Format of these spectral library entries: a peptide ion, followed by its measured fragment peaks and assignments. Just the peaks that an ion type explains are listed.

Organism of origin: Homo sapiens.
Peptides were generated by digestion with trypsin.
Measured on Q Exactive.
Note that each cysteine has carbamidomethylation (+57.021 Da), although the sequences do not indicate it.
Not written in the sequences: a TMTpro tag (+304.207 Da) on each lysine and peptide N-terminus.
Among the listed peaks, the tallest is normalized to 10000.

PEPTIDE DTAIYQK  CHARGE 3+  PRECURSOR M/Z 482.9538
(420.242 823) (b(1))
(451.320 8540) (y(1))
(521.289 1768) (b(2))
(562.351 1650) (y(2)-NH3)
(564.331 818) (a(3))
(579.379 4653) (y(2))
(592.328 10000) (b(3))
(677.416 894) (a(4))
(705.410 8687) (b(4))
(742.442 2563) (y(3))
(868.474 1385) (b(5))
Chance of being right: 0.99

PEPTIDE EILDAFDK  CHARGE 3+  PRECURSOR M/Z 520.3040
(434.256 3252) (b(1))
(451.319 5645) (y(1))
(529.331 244) (b(2)-H2O)
(547.339 5840) (b(2))
(566.346 10000) (y(2))
(660.424 1063) (b(3))
(713.414 2321) (y(3))
(775.451 9019) (b(4))
(784.447 532) (y(4))
(846.487 5859) (b(5))
Chance of being right: 0.99

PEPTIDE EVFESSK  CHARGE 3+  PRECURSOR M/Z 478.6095
(434.260 4421) (b(1))
(451.319 5464) (y(1))
(505.330 789) (a(2))
(533.324 10000) (b(2))
(538.351 3896) (y(2))
(625.383 3975) (y(3))
(652.397 572) (a(3))
(680.392 6841) (b(3))
(736.415 682) (y(4)-H2O)
(754.425 784) (y(4))
(809.435 2751) (b(4))
Chance of being right: 0.99

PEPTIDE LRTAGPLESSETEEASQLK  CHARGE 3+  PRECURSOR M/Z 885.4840
(305.214 602) (whole tag)
(451.313 9824) (y(1))
(564.401 9790) (y(2))
(571.844 492) (b(8)(2+))
(658.874 402) (b(10)(2+))
(675.433 1304) (y(3)-NH3)
(692.459 3416) (y(3))
(723.396 1089) (b(11)(2+))
(746.482 526) (b(4))
(761.479 627) (y(4)-H2O)
(773.920 825) (b(12)(2+))
(779.491 10000) (y(4))
(838.442 1090) (b(13)(2+))
(850.529 5391) (y(5))
(902.963 3440) (b(14)(2+))
(938.478 2235) (b(15)(2+))
(979.569 2764) (y(6))
(981.995 1230) (b(16)(2+))
(1013.637 634) (b(7))
(1046.022 1586) (b(17)(2+))
(1102.566 1527) (b(18)(2+))
(1108.617 2085) (y(7))
(1125.657 1131) (b(8)-NH3)
(1142.679 1962) (b(8))
(1209.661 2468) (y(8))
(1229.708 882) (b(9))
Chance of being right: 0.99

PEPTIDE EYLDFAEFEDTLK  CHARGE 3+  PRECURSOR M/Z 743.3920
(277.118 1571) (EF internal)
(392.145 707) (FED internal)
(564.404 4082) (y(2))
(597.320 1082) (b(2))
(665.452 1028) (y(3))
(710.405 1368) (b(3))
(762.466 963) (y(4)-H2O)
(780.477 3708) (y(4))
(825.431 10000) (b(4))
(972.497 4780) (b(5))
(1043.536 2634) (b(6))
(1172.578 9243) (b(7))
Chance of being right: 0.99